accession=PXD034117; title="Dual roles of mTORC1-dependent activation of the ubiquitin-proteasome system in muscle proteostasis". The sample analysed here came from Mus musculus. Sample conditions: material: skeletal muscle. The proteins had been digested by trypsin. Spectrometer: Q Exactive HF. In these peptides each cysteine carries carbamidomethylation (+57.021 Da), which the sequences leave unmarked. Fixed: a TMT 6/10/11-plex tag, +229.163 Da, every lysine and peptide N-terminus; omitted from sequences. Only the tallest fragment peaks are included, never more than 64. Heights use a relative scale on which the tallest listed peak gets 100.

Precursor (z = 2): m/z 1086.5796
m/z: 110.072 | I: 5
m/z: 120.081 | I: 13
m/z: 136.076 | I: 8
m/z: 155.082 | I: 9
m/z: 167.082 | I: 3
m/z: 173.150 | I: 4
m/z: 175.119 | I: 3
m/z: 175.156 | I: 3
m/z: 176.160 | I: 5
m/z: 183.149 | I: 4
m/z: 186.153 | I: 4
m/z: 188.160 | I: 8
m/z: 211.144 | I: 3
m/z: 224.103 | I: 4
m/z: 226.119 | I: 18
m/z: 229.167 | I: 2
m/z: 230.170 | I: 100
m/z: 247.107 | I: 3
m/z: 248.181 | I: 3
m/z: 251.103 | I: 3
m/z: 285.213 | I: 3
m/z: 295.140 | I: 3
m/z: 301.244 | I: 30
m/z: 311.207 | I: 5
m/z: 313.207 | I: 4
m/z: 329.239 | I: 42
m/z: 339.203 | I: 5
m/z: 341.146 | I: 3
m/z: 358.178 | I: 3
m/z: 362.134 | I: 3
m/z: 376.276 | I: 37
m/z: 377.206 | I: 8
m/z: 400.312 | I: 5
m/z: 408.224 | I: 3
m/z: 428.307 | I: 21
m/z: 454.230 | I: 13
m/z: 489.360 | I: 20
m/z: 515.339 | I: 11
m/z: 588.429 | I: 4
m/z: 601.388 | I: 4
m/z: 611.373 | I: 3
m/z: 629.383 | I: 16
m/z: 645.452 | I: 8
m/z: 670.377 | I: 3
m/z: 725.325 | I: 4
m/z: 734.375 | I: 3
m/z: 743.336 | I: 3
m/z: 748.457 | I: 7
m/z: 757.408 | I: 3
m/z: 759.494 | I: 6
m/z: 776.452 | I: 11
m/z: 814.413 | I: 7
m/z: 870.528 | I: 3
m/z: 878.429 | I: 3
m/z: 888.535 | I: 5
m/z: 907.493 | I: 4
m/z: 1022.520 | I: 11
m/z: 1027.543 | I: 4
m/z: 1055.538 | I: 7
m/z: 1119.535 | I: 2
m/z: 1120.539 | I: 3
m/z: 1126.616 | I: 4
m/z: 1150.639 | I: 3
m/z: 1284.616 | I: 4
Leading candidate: VVSNFMDFDENGVLK (prob. 99%)
Modifications: only the fixed ones
Calculated monoisotopic mass: 2171.1338 Da
Precursor mass error: +5.0 ppm
Intensity explained: 66%
Backbone bonds with an ion: 13 of 14
Protein's organism: Mus musculus
Neutral mass: 2171.145 Da
Residues the ladder does not order: F8-D9
Labelled peaks: 230.170 [tag ion]; 329.239 [b1]; 376.276 [y1]; 301.244 [a1]; 428.307 [b2]; 489.360 [y2]; 629.383 [b4]; 120.081 [immonium F]; 1022.520 [b7]; 515.339 [b3]; 776.452 [b5]; 645.452 [y4]; 748.457 [a5]; 759.494 [y5]; 888.535 [y6]; 400.312 [a2]; 601.388 [a4]; 907.493 [b6]; 1284.616 [b9]; 588.429 [y3]; 611.373 [b4-H2O]; 1150.639 [y8]; 870.528 [y6-H2O]